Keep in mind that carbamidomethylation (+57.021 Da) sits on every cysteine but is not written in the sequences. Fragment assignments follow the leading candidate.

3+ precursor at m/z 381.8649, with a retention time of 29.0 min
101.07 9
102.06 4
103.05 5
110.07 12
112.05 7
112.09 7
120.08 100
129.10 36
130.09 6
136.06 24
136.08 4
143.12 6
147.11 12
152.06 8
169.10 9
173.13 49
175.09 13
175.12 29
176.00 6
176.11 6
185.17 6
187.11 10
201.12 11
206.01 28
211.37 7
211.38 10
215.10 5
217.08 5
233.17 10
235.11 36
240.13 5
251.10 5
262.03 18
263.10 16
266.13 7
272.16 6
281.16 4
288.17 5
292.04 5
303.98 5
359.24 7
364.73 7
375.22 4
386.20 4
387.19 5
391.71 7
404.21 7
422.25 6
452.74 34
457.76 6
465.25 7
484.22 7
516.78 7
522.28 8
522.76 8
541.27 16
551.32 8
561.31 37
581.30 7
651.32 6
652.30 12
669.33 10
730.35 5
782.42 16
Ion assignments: 147.11 (y1), 404.21 (y3), 541.27 (y4), 669.33 (y5), 782.42 (y6), 391.71 (y6(2+)), 465.25 (y7(2+)), 522.76 (y8(2+)), 215.10 (b2), 129.10 (y1-H2O), 130.09 (y1-NH3), 386.20 (y3-H2O), 387.19 (y3-NH3), 651.32 (y5-H2O), 652.30 (y5-NH3), 187.11 (a2), 101.07 (imm Q), 102.06 (imm E), 110.07 (imm H), 120.08 (imm F)
Proposed sequence: VDFLQHQEK
ID confidence: very high, 99%
Modifications: none
Calculated monoisotopic mass: 1142.5720 Da
Intensity explained: 36%
Cleavages seen: 7 of 8
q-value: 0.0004
Protein: RNA-binding protein 26 (Rbm26, Q6NZN0)
Organism: Mus musculus
Order not fixed by the main ion series: Q7-E8

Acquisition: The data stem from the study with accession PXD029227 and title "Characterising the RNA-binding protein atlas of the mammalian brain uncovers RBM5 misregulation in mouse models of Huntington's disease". The origin of the sample is Mus musculus. Protein cleavage by trypsin. For these spectra the fragmentation method was HCD.